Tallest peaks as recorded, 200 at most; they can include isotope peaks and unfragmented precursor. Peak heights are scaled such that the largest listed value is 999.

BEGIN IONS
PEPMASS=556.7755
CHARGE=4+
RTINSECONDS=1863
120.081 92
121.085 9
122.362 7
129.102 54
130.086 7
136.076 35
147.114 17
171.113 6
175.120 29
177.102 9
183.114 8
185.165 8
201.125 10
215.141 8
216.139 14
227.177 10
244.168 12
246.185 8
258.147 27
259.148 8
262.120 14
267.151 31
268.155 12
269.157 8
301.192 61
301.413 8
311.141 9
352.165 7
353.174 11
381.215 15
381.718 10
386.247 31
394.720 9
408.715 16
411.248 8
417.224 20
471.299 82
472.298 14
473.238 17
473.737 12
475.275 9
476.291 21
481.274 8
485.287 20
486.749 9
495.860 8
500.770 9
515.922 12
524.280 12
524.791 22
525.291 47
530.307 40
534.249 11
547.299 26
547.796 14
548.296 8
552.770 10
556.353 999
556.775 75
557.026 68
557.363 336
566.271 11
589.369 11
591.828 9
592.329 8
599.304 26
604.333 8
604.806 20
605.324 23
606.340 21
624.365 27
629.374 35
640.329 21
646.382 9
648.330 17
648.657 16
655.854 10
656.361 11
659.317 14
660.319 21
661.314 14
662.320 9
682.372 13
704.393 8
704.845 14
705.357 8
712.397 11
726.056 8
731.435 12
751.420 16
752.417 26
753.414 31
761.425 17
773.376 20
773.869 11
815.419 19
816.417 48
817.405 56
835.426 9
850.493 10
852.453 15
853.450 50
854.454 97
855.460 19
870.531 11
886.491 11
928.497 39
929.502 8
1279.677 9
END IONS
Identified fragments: 175.120 is y1; 411.248 is y3; 525.291 is y4; 624.365 is y5; 761.425 is y6; 381.215 is y6(2+); 481.274 is y8(2+); 524.791 is y9(2+); 604.806 is y10(2+); 640.329 is y11(2+); 704.845 is y12(2+); 773.376 is y13(2+); 515.922 is y13(3+); 599.304 is y15(3+); 648.330 is y16(3+); 566.271 is b5; 816.417 is b7; 408.715 is b7(2+); 473.238 is b8(2+); 534.249 is b14(3+); 120.081 is imm(F); 121.085 is imm(F) isotope; 381.718 is y6(2+) isotope; 473.737 is b8(2+) isotope
Suggested sequence: [Gln->pyro-Glu]-QGIFHIHEAC[Carbamidomethyl]SSIHVNHVR
Chance of being right: 99%
Molecular formula: C97H146N32O27S; Calculated monoisotopic mass: 2223.0756 Da; Precursor mass error: -1.2 ppm; Matched intensity: 15%; Organism: Homo sapiens; Order taken from the database: Q1-I3, S12-I13, H17-V18

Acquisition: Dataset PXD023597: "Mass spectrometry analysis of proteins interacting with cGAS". Source organism: Homo sapiens. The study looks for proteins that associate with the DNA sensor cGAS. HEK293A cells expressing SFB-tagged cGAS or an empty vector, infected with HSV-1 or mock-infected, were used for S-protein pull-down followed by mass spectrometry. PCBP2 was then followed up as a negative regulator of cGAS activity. Recorded for this sample: strain: HEK293A; material: cell lysate immunoprecipitate; extract: S-protein agarose pull-down, SDS-PAGE gel slices, trypsin digest. The digesting enzyme was trypsin. The fragmentation method was HCD, and the measurements were made on LTQ Orbitrap Elite.